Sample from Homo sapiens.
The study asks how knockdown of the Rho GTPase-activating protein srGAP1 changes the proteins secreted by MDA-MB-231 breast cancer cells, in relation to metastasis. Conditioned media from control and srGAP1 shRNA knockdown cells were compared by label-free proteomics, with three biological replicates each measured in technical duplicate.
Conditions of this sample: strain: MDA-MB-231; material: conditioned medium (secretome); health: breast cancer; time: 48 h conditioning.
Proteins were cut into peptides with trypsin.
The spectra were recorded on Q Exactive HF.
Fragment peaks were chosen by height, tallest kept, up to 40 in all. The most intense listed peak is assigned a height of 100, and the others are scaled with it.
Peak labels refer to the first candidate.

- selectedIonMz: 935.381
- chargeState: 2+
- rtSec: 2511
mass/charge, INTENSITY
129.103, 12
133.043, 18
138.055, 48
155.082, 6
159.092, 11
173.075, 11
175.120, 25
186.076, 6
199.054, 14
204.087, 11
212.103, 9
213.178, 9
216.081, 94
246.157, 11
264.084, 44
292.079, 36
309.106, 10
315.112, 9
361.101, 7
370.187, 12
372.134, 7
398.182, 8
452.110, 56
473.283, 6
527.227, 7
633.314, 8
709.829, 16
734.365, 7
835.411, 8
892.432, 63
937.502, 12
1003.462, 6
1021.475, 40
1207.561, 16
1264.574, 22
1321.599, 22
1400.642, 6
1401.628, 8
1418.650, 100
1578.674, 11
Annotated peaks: [(175.120, "y1"), (246.157, "y2"), (473.283, "y4"), (633.314, "y5"), (734.365, "y6"), (835.411, "y7"), (892.432, "y8"), (1021.475, "y9"), (1207.561, "y10"), (1264.574, "y11"), (1321.599, "y12"), (1418.650, "y13"), (709.829, "y13^2+"), (1578.674, "y14"), (292.079, "b2"), (452.110, "b3"), (1003.462, "y9-18"), (1400.642, "y13-18"), (1401.628, "y13-17"), (133.043, "a1"), (264.084, "a2"), (155.082, "internal-PG"), (212.103, "internal-PGG"), (315.112, "internal-C(cam)PG"), (372.134, "internal-C(cam)PGG"), (398.182, "internal-PGGW"), (527.227, "internal-PGGWE"), (159.092, "imm W")]
Sequence: C(cam)MC(cam)PGGWEGTTC(cam)NIAR (firm, 99%)
Modifications: carbamidomethylation on C1, carbamidomethylation on C3 and carbamidomethylation on C12
Bond coverage: 13 of 15
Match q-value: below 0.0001
Protein: Protein jagged-1 (JAG1, P78504)
Position in protein: 729-744
Taxon: Homo sapiens
Order not fixed by the main ion series: C1-M2, N13-I14